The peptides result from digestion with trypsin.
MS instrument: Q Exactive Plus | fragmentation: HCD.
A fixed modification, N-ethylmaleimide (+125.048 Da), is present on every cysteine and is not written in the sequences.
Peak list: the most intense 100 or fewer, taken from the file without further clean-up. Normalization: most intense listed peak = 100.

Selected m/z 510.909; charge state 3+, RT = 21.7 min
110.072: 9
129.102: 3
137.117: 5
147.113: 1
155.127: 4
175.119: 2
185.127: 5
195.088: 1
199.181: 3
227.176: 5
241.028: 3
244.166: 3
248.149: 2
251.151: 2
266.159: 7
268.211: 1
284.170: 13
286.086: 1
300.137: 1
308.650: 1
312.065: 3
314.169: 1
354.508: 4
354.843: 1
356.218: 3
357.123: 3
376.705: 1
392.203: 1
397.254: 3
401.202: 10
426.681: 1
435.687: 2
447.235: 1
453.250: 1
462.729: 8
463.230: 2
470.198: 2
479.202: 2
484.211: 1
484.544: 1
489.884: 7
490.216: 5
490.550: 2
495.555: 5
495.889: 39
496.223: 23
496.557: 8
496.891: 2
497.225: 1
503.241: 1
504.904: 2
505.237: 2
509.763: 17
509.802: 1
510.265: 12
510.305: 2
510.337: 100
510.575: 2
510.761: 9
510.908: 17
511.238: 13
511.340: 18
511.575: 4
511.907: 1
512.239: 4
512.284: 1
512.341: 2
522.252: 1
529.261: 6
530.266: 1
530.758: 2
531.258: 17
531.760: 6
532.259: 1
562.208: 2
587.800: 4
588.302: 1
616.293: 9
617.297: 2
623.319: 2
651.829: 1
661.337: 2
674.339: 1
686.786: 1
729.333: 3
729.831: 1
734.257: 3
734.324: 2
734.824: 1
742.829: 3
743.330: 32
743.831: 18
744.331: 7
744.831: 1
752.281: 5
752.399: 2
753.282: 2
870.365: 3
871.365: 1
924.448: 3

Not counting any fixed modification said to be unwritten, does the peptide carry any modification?
Yes, it is modified: a heavy SILAC label on K8 and a heavy SILAC label on R13.

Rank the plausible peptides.
CGAIHGDK(+8.01)SQSER(+10.01)
Probability: 0.99

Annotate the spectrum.
- 185.127: y1
- 314.169: y2
- 401.202: y3
- 529.261: y4
- 616.293: y5
- 308.650: y5^2
- 752.399: y6
- 376.705: y6^2
- 924.448: y8
- 462.729: y8^2
- 531.258: y9^2
- 587.800: y10^2
- 392.203: y10^3
- 623.319: y11^2
- 651.829: y12^2
- 286.086: b2
- 357.123: b3
- 300.137: y5-NH3^2
- 522.252: y9-H2O^2
- 504.904: parent-H2O^3
- 510.908: parent^3
- 110.072: H immonium
- 463.230: y8^2 iso1
- 505.237: parent-H2O^3 iso1
- 511.238: parent^3 iso1
- 511.575: parent^3 iso2
- 511.907: parent^3 iso3
- 530.266: y4 iso1
- 531.760: y9^2 iso1
- 532.259: y9^2 iso2
- 588.302: y10^2 iso1
- 617.297: y5 iso1